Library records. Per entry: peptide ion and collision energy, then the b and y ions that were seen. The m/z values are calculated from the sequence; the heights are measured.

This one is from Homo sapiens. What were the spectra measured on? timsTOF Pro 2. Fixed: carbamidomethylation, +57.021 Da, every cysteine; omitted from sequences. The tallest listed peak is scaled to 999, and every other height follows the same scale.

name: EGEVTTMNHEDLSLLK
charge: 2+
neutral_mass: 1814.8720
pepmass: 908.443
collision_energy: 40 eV
mz: [516.230, 573.397, 688.424, 817.467, 954.525, 1068.568, 1128.463, 1199.609, 1243.490, 1300.657, 1556.690]
intensity: [662, 862, 95, 999, 558, 200, 620, 273, 358, 315, 326]
annotation: ["b5", "y5", "y6", "y7", "y8", "y9", "b10", "y10", "b11", "y11", "b14"]

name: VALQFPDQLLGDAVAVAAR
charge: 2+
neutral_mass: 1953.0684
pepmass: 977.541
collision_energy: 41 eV
mz: [246.156, 284.197, 317.193, 412.255, 487.299, 559.324, 586.367, 656.377, 657.404, 771.404, 772.431, 829.453, 899.462, 942.537, 1012.546, 1055.621, 1183.679, 1395.759, 1542.828]
intensity: [779, 999, 313, 381, 457, 652, 245, 449, 483, 169, 466, 542, 626, 610, 186, 279, 440, 415, 423]
annotation: ["y2", "b3", "y3", "b4", "y5", "b5", "y6", "b6", "y7", "b7", "y8", "y9", "b8", "y10", "b9", "y11", "y12", "y14", "y15"]

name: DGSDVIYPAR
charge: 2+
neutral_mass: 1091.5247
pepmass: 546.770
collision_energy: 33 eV
mz: [260.088, 343.209, 375.115, 474.183, 506.272, 587.267, 619.356, 718.425, 833.452, 847.383, 920.484, 977.505]
intensity: [459, 616, 436, 241, 704, 153, 999, 543, 368, 165, 142, 88]
annotation: ["b3", "y3", "b4", "b5", "y4", "b6", "y5", "y6", "y7", "b8", "y8", "y9"]

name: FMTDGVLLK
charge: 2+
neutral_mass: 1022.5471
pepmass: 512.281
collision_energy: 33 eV
mz: [373.281, 529.371, 644.398, 745.445, 764.365, 876.486]
intensity: [999, 649, 555, 102, 222, 751]
annotation: ["y3", "y5", "y6", "y7", "b7", "y8"]